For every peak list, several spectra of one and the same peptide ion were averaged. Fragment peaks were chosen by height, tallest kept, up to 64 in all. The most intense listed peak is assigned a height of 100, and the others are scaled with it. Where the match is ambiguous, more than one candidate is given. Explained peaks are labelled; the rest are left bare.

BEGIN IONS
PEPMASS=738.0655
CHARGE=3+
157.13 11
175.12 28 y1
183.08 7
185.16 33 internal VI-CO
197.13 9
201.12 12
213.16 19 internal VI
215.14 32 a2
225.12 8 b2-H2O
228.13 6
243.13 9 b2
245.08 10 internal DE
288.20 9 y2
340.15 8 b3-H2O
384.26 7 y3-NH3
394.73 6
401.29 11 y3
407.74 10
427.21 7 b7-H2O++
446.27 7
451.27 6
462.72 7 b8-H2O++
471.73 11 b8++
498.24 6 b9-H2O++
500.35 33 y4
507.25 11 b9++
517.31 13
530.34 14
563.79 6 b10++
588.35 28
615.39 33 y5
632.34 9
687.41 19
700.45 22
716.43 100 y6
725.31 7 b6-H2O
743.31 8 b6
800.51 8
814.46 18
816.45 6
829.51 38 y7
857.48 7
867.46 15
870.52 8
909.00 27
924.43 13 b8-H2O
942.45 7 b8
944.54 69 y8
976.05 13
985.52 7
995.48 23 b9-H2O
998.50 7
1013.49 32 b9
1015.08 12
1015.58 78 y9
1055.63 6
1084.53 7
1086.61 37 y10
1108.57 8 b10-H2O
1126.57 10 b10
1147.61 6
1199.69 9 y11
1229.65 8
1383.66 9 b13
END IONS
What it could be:
#1 ELDEQQKAALAADITDVIIR | secure, 99%
Modifications: none; Molecular formula: C95H162N26O34; Calculated mass: 2211.1747 Da; Share of listed intensity explained: 69%; Bond coverage: 14 of 19; Species: Escherichia coli; Order not fixed by the main ion series: E1-L2, D3-Q6, K7-A8

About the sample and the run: This sample is of Escherichia coli origin. Acquired with HCD fragmentation.